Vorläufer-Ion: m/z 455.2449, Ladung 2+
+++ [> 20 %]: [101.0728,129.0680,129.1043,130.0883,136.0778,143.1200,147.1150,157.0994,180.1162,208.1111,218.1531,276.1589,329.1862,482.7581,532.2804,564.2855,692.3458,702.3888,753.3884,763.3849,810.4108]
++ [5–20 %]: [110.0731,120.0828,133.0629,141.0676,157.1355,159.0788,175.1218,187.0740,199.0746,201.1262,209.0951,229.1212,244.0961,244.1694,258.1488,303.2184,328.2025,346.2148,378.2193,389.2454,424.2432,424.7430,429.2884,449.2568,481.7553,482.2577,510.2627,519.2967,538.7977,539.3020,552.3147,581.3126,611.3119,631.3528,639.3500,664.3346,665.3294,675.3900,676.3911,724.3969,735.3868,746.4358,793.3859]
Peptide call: VGNSYLEK
Probability correct: 98%
Calculated mass: 908.4603 Da | Error: +16.4 ppm | Backbone bonds with an ion: 7 of 7 | Order not fixed by the main ion series: none
Annotated peaks:
  129.1043 a2
  130.0883 y1-NH3
  136.0778 imm. Y
  147.1150 y1
  157.0994 b2
  258.1488 y2-H2O
  276.1589 y2
  389.2454 y3
  552.3147 y4
  639.3500 y5
  753.3884 y6
  793.3859 y7-NH3
  810.4108 y7

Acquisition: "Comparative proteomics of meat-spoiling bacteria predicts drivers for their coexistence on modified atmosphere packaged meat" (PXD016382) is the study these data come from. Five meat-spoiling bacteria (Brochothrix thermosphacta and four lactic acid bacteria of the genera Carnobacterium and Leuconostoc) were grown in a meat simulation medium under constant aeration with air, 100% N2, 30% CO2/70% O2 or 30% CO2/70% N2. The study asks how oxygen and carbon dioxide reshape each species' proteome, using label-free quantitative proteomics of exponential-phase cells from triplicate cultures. Sample conditions: material: bacterial cells; medium: meat simulation medium; time: exponential growth phase. Proteolytic enzyme: trypsin. Acquisition: HCD on Q Exactive HF-X.